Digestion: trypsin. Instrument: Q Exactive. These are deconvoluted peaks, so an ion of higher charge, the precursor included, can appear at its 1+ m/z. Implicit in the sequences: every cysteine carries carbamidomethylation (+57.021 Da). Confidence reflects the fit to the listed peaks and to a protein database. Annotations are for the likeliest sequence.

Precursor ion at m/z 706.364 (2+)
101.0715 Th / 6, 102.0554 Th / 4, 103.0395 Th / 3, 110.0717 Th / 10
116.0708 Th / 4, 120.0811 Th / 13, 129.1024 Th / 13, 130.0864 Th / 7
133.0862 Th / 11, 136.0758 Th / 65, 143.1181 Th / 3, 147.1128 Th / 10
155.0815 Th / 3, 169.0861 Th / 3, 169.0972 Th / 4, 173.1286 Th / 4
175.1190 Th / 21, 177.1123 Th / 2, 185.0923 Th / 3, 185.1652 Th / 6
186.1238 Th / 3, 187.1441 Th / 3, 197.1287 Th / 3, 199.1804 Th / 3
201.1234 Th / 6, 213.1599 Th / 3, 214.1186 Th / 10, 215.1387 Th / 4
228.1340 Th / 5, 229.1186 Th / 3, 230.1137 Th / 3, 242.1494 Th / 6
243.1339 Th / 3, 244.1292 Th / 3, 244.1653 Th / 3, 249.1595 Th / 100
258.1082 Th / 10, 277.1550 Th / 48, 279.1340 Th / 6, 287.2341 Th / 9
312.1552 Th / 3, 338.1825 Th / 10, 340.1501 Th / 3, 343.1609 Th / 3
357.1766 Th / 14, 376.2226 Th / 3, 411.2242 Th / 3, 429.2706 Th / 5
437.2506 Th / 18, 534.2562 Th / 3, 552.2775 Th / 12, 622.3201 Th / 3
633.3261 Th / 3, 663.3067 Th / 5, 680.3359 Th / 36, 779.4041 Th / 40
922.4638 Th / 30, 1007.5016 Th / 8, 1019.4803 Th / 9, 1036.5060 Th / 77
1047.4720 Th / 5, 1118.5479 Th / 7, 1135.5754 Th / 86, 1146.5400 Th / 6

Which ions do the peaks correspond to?
| m/z | ion |
|---|---|
| 175.1190 | y1 |
| 338.1825 | y2 |
| 437.2506 | y3 |
| 552.2775 | y4 |
| 680.3359 | y5 |
| 779.4041 | y6 |
| 922.4638 | y7 |
| 1036.5060 | y8 |
| 1135.5754 | y9 |
| 277.1550 | b2 |
| 376.2226 | b3 |
| 633.3261 | b5 |
| 663.3067 | y5-NH3 |
| 1019.4803 | y8-NH3 |
| 1118.5479 | y9-NH3 |
| 249.1595 | a2 |
| 185.1652 | int(IV-CO) |
| 186.1238 | int(VN-CO) |
| 213.1599 | int(IV) |
| 214.1186 | int(VN) |
| 215.1387 | int(E(me)V-CO) |
| 228.1340 | int(VQ) |
| 230.1137 | int(NE(me)-CO) |
| 243.1339 | int(E(me)V) |
| 258.1082 | int(NE(me)) |
| 343.1609 | int(VQD) |
| 357.1766 | int(VNE(me)) |
| 101.0715 | imm Q |
| 136.0758 | imm Y |

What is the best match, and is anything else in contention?
1. YIVNE(me)VQDVYR - 0.90

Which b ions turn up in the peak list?
b2, b3 and b5.